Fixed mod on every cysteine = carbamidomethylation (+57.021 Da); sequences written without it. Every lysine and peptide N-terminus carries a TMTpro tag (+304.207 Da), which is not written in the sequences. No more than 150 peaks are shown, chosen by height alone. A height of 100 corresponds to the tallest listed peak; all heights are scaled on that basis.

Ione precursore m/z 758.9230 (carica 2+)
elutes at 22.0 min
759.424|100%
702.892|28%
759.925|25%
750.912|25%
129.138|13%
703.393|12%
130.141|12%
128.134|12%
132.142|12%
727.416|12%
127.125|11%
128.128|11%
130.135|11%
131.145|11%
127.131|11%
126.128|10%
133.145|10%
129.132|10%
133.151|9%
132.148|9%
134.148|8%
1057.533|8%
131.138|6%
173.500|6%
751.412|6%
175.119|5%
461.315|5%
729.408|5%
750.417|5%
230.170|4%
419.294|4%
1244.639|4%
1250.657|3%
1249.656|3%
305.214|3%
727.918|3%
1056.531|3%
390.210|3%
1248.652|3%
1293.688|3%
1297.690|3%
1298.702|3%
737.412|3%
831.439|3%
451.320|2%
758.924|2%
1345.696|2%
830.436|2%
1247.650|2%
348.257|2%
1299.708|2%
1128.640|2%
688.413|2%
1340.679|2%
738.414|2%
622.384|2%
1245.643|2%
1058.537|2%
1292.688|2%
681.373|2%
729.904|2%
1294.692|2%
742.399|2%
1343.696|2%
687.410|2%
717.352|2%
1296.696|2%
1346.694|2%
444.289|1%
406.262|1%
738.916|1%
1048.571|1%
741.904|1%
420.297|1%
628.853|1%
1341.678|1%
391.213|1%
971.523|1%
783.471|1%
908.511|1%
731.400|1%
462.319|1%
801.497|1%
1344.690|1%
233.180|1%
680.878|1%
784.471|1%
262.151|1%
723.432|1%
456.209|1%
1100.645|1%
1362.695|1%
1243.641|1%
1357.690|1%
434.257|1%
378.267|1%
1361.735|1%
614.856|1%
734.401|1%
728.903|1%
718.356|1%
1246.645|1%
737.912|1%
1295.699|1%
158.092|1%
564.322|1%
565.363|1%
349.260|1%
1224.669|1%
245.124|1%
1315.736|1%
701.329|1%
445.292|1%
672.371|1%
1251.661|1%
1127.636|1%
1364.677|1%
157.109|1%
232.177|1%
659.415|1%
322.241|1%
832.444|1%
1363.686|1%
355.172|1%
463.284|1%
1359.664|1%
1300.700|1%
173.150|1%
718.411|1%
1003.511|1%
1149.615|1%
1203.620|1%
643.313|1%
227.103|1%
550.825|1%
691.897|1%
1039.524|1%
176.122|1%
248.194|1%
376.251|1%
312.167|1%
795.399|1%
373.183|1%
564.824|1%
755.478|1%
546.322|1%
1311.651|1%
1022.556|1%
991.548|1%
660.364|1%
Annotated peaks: y1 +R at 175.119, y2 +S at 262.151, y3 +Q at 390.210, y6 +PTE at 717.352, y7 +I at 830.436, y9 +PE at 1056.531, b1 +R at 461.315, b3 +PE at 687.410, b7 at 1127.636, b7^2 at 564.322, y1-H2O at 157.109, y1-NH3 at 158.092, y2-NH3 at 245.124, y3-NH3 at 373.183, b4-NH3 at 783.471, a3 at 659.415, precursor-NH3^2 at 750.417, precursor^2 at 758.924, whole tag at 305.214, tag reporter at 126.128, tag reporter at 127.125, tag reporter at 127.131, tag reporter at 128.128, tag reporter at 128.134, tag reporter at 129.132, tag reporter at 129.138, tag reporter at 130.135, tag reporter at 130.141, tag reporter at 131.138, tag reporter at 131.145, tag reporter at 132.142, tag reporter at 132.148, tag reporter at 133.145, tag reporter at 133.151, tag reporter at 134.148, y1+i at 176.122, y3+i at 391.213, b1+i at 462.319, b7^2+i at 564.824, y6+i at 718.356, b4-NH3+i at 784.471
Best candidate: RPEIPTEQSR 0.98
Molecular formula: C58[13C]7H110N18[15N]2O21 | Calculated mass: 1515.8330 Da | Mass error: -1.0 ppm | Matched intensity: 37% | Backbone bonds with an ion: 6 of 9 | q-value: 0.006 | Taxon: Rattus norvegicus | Measured neutral mass: 1515.831 Da | Residues the ladder does not order: P2-E3, P5-E7

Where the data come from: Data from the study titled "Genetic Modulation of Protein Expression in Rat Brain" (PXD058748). This one is from Rattus norvegicus. Recorded for this sample: material: whole brain. Digestion protease: trypsin. The instrument in this experiment was Orbitrap Fusion; ions were fragmented by HCD.